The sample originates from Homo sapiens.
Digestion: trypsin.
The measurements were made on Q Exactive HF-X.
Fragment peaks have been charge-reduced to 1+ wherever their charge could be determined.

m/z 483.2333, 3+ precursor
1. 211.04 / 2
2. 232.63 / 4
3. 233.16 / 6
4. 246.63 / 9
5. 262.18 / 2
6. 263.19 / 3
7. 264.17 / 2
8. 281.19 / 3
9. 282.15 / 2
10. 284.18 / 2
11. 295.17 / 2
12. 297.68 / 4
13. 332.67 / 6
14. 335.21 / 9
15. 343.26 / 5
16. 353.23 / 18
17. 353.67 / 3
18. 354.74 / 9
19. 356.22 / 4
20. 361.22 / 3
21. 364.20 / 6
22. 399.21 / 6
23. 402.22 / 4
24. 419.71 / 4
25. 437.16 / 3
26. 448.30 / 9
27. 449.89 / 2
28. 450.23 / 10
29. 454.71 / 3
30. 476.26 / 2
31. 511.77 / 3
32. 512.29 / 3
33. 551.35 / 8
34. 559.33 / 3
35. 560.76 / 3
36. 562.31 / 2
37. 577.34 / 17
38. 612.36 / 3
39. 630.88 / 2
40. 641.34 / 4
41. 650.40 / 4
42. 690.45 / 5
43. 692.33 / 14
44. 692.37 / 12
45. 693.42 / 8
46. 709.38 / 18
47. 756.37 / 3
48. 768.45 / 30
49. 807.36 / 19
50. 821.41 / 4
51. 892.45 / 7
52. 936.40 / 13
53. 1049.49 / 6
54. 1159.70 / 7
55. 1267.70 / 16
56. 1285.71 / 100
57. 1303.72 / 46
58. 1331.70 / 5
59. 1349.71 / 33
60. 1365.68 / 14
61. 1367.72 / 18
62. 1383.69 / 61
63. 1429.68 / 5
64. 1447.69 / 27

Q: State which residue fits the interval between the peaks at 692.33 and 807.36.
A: Gap: 115.03 | Match: aspartate (D) | Residue mass: 115.03

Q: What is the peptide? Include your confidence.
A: R[Label:13C(6)]R[Label:13C(6)]S[Phospho]AEDELAM[Oxidation]R[Label:13C(6)]
Estimated confidence: near certain, 99%
Alternative assignments: none

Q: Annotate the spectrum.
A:
233.16 b4-H3PO4(2+)
246.63 b3(2+)
264.17 y2-CH4SO
282.15 b4(2+)
297.68 b5-H3PO4(2+)
335.21 y3-CH4SO
399.21 y3
419.71 b7-H3PO4(2+)
448.30 y4-CH4SO
476.26 b8-H3PO4(2+)
511.77 b9-H3PO4(2+)
512.29 y4
560.76 b9(2+)
577.34 y5-CH4SO
641.34 y5
692.33 b5
692.37 y6-CH4SO
709.38 b6-H3PO4
756.37 y6
807.36 b6
821.41 y7-CH4SO
892.45 y8-CH4SO
936.40 b7
1049.49 b8
1447.69 parent